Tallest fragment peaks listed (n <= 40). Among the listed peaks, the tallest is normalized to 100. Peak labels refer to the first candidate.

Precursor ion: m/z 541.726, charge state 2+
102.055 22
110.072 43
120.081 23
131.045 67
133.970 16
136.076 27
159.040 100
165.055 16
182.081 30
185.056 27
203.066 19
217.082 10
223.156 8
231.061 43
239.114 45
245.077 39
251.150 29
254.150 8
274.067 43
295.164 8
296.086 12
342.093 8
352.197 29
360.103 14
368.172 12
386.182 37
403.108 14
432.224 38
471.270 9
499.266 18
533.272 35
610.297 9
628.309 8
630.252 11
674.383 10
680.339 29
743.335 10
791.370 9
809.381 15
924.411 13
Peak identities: 182.081 = y1, 295.164 = y2, 432.224 = y3, 533.272 = y4, 680.339 = y5, 809.381 = y6, 924.411 = y7, 159.040 = b1, 274.067 = b2, 403.108 = b3, 791.370 = y6-18, 131.045 = a1, 217.082 = int DE-28, 223.156 = int HL-28, 239.114 = int TH, 245.077 = int DE, 251.150 = int HL, 352.197 = int THL, 368.172 = int FTH-18, 386.182 = int FTH, 499.266 = int FTHL, 102.055 = imm E, 110.072 = imm H, 120.081 = imm F, 136.076 = imm Y
ID: [Carbamyl]-DDEFTHLY [99%]
Theoretical neutral mass: 1081.4353 Da
Cleavages seen: 7 of 7
Taxon: Homo sapiens
Precursor neutral mass: 1081.437 Da

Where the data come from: The sample was obtained from Homo sapiens. Experimental condition: method: Q Exactive. Precursor fragmentation: HCD.